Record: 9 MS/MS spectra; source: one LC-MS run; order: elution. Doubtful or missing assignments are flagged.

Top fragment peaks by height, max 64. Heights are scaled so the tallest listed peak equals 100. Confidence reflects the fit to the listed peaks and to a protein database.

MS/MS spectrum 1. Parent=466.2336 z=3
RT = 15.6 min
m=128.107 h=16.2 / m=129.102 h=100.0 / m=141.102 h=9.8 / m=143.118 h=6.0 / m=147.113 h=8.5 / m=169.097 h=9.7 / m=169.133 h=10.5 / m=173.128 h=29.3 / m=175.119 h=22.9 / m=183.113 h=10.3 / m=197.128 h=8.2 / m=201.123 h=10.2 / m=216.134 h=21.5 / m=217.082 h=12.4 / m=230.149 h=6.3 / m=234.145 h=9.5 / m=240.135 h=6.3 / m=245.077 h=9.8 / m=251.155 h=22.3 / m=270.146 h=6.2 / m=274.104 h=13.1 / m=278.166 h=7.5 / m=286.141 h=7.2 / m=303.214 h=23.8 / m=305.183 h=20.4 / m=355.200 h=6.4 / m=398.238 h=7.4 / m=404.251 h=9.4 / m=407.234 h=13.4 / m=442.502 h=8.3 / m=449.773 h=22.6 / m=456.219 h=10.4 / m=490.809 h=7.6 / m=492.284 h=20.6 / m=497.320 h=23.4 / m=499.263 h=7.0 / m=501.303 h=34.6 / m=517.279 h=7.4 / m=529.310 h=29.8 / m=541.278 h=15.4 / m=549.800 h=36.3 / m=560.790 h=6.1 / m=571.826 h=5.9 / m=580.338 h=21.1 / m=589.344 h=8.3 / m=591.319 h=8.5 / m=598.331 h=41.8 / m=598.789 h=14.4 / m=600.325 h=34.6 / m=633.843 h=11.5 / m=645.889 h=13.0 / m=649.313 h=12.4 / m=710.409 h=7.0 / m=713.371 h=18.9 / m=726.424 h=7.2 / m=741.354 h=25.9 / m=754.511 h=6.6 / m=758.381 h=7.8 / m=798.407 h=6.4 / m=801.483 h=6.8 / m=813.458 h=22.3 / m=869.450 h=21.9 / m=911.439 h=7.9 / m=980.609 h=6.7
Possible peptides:
1) VTDGISKS[+79.9663]PEKR, very strong
Labelled peaks: 175.119 y1; 303.214 y2; 529.310 y4; 911.439 y7; 456.219 y7++; 541.278 y9++; 598.789 y10++; 649.313 y11++; 201.123 b2; 598.331 y5-H3PO4; 726.424 y6-H3PO4; 813.458 y7-H3PO4; 407.234 y7-H3PO4++; 492.284 y9-H3PO4++; 549.800 y10-H3PO4++; 600.325 y11-H3PO4++; 183.113 b2-H2O; 173.128 a2; 274.104 TDG internal; 286.141 DGI internal; 355.200 PEK internal

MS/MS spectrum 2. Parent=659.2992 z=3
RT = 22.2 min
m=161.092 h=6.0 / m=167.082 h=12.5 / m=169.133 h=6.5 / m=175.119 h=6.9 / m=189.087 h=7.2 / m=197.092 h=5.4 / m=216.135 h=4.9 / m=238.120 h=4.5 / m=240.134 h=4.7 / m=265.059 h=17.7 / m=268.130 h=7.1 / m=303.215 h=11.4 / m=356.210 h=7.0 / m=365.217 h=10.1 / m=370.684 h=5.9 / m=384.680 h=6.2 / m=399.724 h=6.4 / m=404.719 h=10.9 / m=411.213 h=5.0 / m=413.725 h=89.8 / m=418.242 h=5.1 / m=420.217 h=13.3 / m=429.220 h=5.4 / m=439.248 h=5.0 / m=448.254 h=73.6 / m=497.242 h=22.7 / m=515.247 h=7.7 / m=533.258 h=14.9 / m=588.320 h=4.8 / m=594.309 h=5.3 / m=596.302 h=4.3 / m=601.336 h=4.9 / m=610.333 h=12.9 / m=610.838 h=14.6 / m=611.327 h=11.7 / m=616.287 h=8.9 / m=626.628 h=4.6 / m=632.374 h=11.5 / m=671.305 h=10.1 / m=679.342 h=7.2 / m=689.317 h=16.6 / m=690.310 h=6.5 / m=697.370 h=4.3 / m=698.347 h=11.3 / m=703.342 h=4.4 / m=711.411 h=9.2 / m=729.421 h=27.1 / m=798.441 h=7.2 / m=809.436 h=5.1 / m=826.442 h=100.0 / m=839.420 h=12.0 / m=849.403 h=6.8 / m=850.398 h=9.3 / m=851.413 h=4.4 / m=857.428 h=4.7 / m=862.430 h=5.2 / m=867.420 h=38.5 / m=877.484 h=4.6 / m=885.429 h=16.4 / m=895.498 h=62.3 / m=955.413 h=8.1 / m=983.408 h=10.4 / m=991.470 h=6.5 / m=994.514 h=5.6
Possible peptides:
1) TSSKESS[+79.9663]PVPS[+79.9663]PTLDRK, moderate
2) TSSKES[+79.9663]SPVPS[+79.9663]PTLDRK, very weak
Positional isomers that this scan does not fully resolve.
Labelled peaks (first sequence): 303.215 y2; 418.242 y3; 632.374 y5; 729.421 y6; 365.217 y6++; 497.242 y8++; 189.087 b2; 533.258 b5; 983.408 b9; 711.411 y6-H2O; 356.210 y6-H2O++; 798.441 y7-H3PO4; 399.724 y7-H3PO4++; 895.498 y8-H3PO4; 448.254 y8-H3PO4++; 515.247 b5-H2O; 689.317 b7-H3PO4; 885.429 b9-H3PO4; 161.092 a2; 955.413 a9

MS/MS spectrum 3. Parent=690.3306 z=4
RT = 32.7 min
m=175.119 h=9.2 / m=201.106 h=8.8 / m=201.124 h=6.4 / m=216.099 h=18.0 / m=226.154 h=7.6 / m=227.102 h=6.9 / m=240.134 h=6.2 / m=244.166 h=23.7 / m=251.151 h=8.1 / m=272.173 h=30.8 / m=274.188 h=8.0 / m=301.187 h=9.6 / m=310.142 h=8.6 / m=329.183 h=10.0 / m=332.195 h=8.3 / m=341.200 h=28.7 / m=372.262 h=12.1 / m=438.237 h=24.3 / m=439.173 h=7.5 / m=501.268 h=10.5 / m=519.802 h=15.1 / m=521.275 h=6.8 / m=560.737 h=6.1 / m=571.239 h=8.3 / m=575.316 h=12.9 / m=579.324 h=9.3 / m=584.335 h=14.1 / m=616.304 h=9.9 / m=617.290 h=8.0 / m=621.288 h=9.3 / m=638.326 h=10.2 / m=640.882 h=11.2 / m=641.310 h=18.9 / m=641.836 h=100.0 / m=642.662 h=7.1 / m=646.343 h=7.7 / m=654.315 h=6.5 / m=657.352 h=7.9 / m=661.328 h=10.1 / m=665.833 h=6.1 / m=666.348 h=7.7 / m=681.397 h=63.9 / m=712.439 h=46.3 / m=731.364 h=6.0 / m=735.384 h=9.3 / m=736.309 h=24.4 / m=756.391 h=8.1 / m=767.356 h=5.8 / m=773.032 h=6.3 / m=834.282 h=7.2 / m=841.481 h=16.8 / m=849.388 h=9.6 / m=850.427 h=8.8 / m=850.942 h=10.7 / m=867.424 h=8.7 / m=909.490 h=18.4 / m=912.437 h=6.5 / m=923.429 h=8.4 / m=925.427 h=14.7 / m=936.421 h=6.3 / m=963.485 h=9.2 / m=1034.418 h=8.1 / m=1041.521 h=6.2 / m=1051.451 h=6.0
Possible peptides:
1) SGAILHSS[+79.9663]PESTSHQLHPMPPDKPK, strong
2) SGAILHS[+79.9663]SPESTSHQLHPMPPDKPK, very weak
Positional isomers that this scan does not fully resolve.
Labelled peaks (first sequence): 244.166 y2; 372.262 y3; 584.335 y5; 681.397 y6; 341.200 y6++; 909.490 y8; 756.391 y13++; 850.427 y15++; 963.485 y17++; 642.662 y17+++; 773.032 y20+++; 216.099 b3; 329.183 b4; 579.324 b6; 666.348 b7; 736.309 b14++; 925.427 b17++; 617.290 b17+++; 226.154 y2-H2O; 332.195 y6-H2O++; 1041.521 y19-H3PO4++; 735.384 b8-H3PO4; 301.187 a4; 665.833 p-H3PO4++++; 310.142 PPD internal; 438.237 PPDK internal

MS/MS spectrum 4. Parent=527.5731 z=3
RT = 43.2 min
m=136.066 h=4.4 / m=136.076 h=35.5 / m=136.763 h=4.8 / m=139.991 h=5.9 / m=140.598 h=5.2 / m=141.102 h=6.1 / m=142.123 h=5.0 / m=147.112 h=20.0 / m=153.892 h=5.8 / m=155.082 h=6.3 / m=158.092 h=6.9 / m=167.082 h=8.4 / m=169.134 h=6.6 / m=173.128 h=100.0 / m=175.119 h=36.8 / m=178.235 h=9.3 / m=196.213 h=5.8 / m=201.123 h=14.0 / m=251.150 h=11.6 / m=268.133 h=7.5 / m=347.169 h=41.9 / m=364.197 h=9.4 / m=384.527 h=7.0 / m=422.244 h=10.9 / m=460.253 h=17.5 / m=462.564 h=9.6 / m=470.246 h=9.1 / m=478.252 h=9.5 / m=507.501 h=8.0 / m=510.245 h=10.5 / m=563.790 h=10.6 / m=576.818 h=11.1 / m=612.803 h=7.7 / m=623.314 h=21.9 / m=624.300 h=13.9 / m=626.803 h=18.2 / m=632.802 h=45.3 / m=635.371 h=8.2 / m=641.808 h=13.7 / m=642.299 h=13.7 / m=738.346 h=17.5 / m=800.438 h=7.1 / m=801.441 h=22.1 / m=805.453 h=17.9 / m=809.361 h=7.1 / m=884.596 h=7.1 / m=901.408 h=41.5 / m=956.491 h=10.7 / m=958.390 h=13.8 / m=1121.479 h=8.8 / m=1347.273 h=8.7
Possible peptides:
1) SISS[+79.9663]PKYDYLGDR, moderate
2) SIS[+79.9663]SPKYDYLGDR, very weak
Positional isomers that this scan does not fully resolve.
Labelled peaks (first sequence): 175.119 y1; 347.169 y3; 460.253 y4; 623.314 y5; 738.346 y6; 901.408 y7; 563.790 y9++; 201.123 b2; 958.390 b8; 158.092 y1-NH3; 641.808 y11-H3PO4++; 173.128 a2; 136.076 imm Y

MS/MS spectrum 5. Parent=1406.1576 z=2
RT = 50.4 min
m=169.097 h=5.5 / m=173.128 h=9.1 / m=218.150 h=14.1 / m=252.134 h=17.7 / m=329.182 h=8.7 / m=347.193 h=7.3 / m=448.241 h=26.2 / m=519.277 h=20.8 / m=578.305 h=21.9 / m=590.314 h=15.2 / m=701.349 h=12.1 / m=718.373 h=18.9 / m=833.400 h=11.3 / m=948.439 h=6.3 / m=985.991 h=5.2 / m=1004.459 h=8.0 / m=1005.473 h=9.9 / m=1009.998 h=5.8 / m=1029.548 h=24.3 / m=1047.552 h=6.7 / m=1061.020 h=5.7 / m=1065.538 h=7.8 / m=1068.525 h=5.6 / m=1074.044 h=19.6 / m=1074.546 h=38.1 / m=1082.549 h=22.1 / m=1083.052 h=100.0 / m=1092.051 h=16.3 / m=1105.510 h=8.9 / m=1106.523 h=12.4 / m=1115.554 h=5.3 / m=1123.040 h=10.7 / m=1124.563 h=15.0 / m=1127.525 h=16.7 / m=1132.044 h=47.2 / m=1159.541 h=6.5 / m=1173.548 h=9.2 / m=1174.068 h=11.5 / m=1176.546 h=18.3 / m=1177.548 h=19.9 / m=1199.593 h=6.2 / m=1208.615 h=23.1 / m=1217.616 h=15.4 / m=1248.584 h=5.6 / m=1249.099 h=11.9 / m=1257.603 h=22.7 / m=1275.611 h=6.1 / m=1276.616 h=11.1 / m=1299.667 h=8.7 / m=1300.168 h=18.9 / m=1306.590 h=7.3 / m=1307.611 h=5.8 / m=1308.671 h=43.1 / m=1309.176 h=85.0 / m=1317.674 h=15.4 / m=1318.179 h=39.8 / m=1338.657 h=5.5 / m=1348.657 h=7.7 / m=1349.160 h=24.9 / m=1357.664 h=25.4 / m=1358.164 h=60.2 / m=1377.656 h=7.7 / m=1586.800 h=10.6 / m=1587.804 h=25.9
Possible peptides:
1) T[+79.9663]VPATPPRTGS[+79.9663]PLTVATGNDQAATEAK, moderate
2) T[+79.9663]VPATPPRT[+79.9663]GSPLTVATGNDQAATEAK, very weak
Positional isomers that this scan does not fully resolve.
Labelled peaks (first sequence): 218.150 y2; 347.193 y3; 448.241 y4; 519.277 y5; 590.314 y6; 718.373 y7; 833.400 y8; 1004.459 y10; 1105.510 y11; 1176.546 y12; 1275.611 y13; 1586.800 y16; 329.182 y3-H2O; 701.349 y7-NH3; 1257.603 y13-H2O; 1082.549 y22-H3PO4++; 1127.525 b11-H3PO4; 1248.584 b25-H3PO4++; 1177.548 y12 13C

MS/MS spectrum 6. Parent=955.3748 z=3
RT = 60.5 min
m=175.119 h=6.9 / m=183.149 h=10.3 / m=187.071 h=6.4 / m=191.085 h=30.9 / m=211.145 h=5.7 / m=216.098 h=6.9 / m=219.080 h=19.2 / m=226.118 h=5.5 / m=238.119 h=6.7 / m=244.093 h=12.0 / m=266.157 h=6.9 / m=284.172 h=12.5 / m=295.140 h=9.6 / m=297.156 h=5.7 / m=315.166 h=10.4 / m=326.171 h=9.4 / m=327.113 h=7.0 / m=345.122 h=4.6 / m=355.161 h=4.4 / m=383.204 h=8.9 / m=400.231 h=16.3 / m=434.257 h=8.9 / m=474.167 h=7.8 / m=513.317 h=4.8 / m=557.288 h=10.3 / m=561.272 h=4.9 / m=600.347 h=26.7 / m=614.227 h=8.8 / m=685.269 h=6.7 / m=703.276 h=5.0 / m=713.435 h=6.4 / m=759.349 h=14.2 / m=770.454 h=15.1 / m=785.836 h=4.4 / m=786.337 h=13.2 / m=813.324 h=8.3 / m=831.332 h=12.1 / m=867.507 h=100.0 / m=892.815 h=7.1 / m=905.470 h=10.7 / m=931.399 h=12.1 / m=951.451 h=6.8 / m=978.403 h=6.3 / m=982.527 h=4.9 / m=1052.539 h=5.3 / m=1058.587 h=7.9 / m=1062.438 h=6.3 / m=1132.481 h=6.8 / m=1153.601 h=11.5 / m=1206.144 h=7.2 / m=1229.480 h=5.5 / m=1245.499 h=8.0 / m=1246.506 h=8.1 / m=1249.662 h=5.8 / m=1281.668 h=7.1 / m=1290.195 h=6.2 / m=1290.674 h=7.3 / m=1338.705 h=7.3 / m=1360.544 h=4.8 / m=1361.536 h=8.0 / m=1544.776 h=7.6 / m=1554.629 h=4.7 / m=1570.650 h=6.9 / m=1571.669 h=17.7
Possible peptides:
1) SMFPSC[+57.0215]EGTAQPLDNS[+79.9663]MGDSDC[+57.0215]LHK, strong
Labelled peaks: 284.172 y2; 557.288 y4; 759.349 y6; 931.399 y8; 1062.438 y9; 219.080 b2; 1245.499 y11-H3PO4; 1360.544 y12-H3PO4; 1570.650 y14-H3PO4; 785.836 y14-H3PO4++; 191.085 a2; 1246.506 y11-H3PO4 13C

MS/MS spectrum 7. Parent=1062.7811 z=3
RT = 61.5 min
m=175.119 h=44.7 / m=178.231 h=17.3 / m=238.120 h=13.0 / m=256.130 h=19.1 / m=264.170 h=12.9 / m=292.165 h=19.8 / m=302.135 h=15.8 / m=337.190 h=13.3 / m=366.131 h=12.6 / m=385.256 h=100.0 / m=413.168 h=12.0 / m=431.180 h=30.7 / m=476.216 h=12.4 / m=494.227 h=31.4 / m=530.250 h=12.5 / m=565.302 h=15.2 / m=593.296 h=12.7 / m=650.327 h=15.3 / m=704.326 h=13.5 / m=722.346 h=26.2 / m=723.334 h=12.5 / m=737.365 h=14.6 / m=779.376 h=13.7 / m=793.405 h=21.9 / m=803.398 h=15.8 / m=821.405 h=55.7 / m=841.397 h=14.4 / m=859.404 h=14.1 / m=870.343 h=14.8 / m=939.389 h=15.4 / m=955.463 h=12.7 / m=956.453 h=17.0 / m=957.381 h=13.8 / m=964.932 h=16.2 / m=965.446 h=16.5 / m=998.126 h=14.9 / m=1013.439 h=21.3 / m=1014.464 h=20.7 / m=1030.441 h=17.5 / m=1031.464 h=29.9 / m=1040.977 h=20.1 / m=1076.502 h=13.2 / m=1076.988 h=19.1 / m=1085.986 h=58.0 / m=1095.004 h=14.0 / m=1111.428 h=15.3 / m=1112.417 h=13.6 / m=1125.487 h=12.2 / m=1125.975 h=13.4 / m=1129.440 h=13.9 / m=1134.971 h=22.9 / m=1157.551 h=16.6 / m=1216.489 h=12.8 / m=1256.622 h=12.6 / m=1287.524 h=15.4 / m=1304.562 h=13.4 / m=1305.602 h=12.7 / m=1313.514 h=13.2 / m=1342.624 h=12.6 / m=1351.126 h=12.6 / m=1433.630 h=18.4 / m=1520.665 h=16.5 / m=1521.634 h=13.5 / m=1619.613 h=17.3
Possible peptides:
1) KYSDVEVPASVTGHSFAS[+79.9663]DGDSGTC[+57.0215]S[+79.9663]PLR, weak
2) KYSDVEVPASVTGHS[+79.9663]FASDGDSGTC[+57.0215]S[+79.9663]PLR, very weak
3) KYSDVEVPAS[+79.9663]VTGHSFASDGDSGTC[+57.0215]S[+79.9663]PLR, very weak
4) KYSDVEVPASVT[+79.9663]GHSFASDGDSGTC[+57.0215]S[+79.9663]PLR, very weak
Positional isomers that this scan does not fully resolve.
Labelled peaks (first sequence): 175.119 y1; 385.256 y3; 870.343 y7; 957.381 y8; 1129.440 y10; 292.165 b2; 494.227 b4; 593.296 b5; 722.346 b6; 821.405 b7; 779.376 b15++; 859.404 y8-H3PO4; 939.389 y8-H2O; 1031.464 y10-H3PO4; 1111.428 y10-H2O; 1112.417 y10-NH3; 476.216 b4-H2O; 704.326 b6-H2O; 803.398 b7-H2O; 530.250 b10-NH3++; 264.170 a2; 565.302 a5; 793.405 a7; 238.120 PAS-H2O internal; 256.130 PAS internal; 302.135 SDV internal; 366.131 YSD internal; 431.180 SDVE internal

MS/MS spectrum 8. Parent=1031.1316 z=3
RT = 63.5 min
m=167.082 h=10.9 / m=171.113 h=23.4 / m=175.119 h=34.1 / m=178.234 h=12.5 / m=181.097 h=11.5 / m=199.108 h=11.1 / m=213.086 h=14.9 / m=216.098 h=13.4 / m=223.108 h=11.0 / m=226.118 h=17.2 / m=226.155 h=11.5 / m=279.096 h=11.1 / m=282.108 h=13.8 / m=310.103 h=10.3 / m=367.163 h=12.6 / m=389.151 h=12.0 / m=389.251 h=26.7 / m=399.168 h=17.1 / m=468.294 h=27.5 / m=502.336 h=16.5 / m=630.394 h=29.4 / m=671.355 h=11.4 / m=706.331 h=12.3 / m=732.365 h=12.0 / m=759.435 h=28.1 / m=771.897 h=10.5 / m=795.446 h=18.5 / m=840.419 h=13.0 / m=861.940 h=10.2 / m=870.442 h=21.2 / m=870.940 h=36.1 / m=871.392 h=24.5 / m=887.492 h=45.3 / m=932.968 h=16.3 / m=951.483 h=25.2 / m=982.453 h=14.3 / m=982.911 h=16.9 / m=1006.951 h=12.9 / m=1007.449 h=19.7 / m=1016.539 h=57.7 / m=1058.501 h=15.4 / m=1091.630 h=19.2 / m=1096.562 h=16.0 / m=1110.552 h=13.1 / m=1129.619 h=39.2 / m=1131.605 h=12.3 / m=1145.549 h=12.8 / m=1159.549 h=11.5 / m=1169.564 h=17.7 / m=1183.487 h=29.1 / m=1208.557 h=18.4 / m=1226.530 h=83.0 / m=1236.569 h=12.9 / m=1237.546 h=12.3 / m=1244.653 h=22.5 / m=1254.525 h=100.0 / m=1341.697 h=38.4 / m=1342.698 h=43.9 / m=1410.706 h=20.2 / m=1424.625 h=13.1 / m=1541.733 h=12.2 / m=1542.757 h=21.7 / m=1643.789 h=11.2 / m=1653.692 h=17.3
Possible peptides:
1) YSEDSRETTGGAPTMS[+79.9663]PDLEQEQLTIR, moderate
2) YSEDSRETTGGAPT[+79.9663]MSPDLEQEQLTIR, very weak
Positional isomers that this scan does not fully resolve.
Labelled peaks (first sequence): 175.119 y1; 389.251 y3; 502.336 y4; 630.394 y5; 759.435 y6; 887.492 y7; 1016.539 y8; 1129.619 y9; 1244.653 y10; 1341.697 y11; 671.355 y11++; 1183.487 b11; 1254.525 b12; 870.442 y15-H3PO4++; 223.108 a2; 1226.530 a12; 216.098 TGG internal; 226.118 GAP internal; 870.940 y15-H3PO4++ 13C; 1342.698 y11 13C

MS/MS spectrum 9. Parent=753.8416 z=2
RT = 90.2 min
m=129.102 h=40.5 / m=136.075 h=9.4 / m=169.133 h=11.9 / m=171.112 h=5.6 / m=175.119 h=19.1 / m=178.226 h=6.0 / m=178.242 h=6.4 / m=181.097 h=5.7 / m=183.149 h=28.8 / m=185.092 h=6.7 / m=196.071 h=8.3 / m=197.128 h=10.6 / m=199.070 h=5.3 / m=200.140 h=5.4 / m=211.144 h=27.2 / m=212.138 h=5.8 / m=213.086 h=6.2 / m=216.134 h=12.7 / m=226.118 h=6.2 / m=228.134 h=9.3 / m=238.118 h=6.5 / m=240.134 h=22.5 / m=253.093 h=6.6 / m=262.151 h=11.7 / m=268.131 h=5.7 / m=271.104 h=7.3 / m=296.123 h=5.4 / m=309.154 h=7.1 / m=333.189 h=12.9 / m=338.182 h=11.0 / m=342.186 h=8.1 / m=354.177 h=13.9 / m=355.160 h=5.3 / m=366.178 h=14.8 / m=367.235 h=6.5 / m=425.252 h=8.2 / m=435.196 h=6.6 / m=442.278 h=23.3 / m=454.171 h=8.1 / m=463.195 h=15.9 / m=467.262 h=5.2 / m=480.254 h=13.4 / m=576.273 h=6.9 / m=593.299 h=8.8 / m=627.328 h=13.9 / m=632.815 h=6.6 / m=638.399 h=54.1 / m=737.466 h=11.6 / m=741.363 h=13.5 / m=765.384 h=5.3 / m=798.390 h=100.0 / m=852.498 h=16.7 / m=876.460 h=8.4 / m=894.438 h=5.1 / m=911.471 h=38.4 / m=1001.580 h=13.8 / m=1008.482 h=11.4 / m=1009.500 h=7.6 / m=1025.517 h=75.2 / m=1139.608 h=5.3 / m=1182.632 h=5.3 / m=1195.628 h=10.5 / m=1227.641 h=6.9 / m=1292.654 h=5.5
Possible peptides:
1) GSS[+79.9663]GLNLGNFFASR, moderate
2) GS[+79.9663]SGLNLGNFFASR, very weak
Positional isomers that this scan does not fully resolve.
Labelled peaks (first sequence): 175.119 y1; 262.151 y2; 333.189 y3; 480.254 y4; 627.328 y5; 741.363 y6; 798.390 y7; 911.471 y8; 1025.517 y9; 1195.628 y11; 894.438 y8-NH3; 1008.482 y9-NH3; 632.815 y12-H3PO4++; 271.104 b4-H3PO4; 366.178 FFA internal

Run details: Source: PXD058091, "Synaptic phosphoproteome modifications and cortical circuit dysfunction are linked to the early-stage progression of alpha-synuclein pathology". This sample is of Mus musculus origin. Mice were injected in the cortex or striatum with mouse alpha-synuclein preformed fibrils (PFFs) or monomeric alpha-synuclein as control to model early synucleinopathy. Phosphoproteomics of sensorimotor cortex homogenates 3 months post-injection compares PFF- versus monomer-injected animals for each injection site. Experimental condition: strain: C57; material: sensorimotor cortex homogenate; treatment: monomeric alpha-synuclein (control); time: 3 months post-injection; extract: phosphopeptide enrichment (PolyMAC). Digestion: trypsin. Note that the data were acquired on Orbitrap Fusion Lumos with HCD fragmentation.